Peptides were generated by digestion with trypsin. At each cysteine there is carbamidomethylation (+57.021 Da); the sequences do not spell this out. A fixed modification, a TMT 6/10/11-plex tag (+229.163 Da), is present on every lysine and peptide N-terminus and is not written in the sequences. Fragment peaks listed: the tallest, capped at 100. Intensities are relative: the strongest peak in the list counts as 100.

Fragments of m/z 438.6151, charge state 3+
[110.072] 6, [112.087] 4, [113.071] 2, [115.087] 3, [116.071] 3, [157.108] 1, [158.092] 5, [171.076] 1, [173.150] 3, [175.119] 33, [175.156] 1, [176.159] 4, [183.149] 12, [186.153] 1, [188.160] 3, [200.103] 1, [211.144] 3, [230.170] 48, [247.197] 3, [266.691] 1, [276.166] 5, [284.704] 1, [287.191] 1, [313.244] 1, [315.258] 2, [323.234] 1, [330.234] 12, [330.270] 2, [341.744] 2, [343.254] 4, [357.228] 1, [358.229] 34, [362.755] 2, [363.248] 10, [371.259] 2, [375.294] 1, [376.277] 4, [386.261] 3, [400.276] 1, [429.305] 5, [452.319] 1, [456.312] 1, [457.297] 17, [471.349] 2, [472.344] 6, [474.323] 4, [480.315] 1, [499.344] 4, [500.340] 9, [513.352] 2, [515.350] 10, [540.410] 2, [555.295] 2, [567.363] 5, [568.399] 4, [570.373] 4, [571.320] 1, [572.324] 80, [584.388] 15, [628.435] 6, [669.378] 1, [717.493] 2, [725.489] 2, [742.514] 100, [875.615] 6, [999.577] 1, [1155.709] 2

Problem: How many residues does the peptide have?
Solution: Number of residues: 7.

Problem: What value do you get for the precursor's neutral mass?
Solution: Subtract 1.00728 from the m/z and multiply the result by 3: 1312.823 Da.

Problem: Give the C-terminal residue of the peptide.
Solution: R, that is, arginine.

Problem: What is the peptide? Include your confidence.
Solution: QVDPLKR
Match probability: 99%
Competing matches: none found

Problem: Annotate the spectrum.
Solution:
- 112.087: imm R-NH3
- 157.108: y(1)-H2O
- 158.092: y(1)-NH3
- 175.119: y(1)
- 183.149: internal PL-CO
- 211.144: internal PL
- 230.170: whole tag
- 266.691: y(2)²⁺
- 323.234: y(3)²⁺
- 330.234: a(1)
- 358.229: b(1)
- 363.248: y(4)-NH3²⁺
- 429.305: a(2)
- 457.297: b(2)
- 471.349: internal LK
- 515.350: y(2)-NH3
- 555.295: b(3)-NH3
- 568.399: internal PLK
- 572.324: b(3)
- 628.435: y(3)-NH3
- 669.378: b(4)
- 725.489: y(4)-NH3
- 742.514: y(4)

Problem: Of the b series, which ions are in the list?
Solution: b1, b2, b3 and b4.